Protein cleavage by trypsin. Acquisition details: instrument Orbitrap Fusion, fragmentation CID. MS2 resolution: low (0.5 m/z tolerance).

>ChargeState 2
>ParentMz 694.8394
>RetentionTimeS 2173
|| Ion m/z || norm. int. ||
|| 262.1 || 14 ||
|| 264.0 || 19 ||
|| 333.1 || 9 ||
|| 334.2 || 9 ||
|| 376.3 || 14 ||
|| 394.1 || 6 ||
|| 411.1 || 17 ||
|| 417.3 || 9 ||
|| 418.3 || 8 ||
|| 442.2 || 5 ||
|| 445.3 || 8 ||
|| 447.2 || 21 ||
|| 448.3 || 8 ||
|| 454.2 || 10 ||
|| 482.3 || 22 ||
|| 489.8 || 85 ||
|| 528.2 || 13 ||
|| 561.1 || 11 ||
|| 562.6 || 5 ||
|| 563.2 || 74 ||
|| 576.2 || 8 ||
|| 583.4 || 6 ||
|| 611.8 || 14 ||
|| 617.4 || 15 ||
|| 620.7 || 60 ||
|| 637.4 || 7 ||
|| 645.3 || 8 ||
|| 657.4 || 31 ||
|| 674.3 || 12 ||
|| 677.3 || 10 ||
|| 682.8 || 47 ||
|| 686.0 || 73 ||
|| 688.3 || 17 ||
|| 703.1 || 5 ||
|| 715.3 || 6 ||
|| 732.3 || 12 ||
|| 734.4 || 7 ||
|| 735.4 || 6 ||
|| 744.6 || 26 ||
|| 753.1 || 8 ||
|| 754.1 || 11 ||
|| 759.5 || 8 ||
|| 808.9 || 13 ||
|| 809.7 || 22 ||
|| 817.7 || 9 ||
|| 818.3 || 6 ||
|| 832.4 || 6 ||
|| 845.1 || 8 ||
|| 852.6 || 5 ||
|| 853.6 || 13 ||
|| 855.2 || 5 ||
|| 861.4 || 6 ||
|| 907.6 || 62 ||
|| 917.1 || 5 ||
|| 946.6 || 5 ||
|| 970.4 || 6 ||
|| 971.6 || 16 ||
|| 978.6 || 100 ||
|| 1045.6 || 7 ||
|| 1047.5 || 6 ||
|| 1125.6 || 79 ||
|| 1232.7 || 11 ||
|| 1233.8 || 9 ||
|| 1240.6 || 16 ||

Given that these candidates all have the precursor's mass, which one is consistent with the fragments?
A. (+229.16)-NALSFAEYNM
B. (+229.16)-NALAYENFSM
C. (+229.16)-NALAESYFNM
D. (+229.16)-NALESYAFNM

Result: D, (+229.16)-NALESYAFNM. Counting the matched b and y ions gives 5 for A, 3 for B, 7 for C and 13 for D.

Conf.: high, 99%
Assignments:
b7	978.6
b8	1125.6
precursor-H2O^2+	686.0
b6	907.6
b4	657.4
b5	744.6
y4	482.3
y2	264.0
y3	411.1
b3	528.2
y6	732.3
y5	645.3
y9	1045.6
y6-NH3	715.3
y3-NH3	394.1
y7	861.4